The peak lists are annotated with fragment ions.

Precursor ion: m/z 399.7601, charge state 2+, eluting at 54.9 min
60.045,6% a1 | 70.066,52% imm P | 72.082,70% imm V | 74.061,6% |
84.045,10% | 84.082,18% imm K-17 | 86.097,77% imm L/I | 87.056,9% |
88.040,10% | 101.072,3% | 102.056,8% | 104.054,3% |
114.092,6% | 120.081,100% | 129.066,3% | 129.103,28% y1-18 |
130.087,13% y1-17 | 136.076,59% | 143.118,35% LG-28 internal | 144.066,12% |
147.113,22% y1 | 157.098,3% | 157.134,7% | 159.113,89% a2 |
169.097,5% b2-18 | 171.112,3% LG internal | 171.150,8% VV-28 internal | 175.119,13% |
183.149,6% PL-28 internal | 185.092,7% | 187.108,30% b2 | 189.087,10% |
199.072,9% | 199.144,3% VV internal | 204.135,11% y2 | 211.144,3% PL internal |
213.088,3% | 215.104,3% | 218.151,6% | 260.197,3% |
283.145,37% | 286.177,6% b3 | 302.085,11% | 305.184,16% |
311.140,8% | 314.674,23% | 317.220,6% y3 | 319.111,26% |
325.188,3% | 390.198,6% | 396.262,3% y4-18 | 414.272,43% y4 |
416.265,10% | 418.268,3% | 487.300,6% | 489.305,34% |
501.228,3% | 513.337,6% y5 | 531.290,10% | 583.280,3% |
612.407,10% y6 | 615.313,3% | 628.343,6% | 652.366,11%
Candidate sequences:
1) SVVVPLGK	confident
PTMs: none
Calculated mass: 797.5011 Da
Error: +5.7 ppm
Matched intensity: 52%
Bond coverage: 6 of 7
Neutral mass: 797.506 Da
Order not fixed by the main ion series: S1-V2

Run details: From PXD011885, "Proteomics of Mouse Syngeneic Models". Material from Mus musculus was analysed. Sample conditions: strain: EL4; tumor type: T cell lymphoma; extract: membrane-enriched fraction. Proteins were subjected to digestion with trypsin. The measurements used Q Exactive as the mass spectrometer and HCD for fragmentation.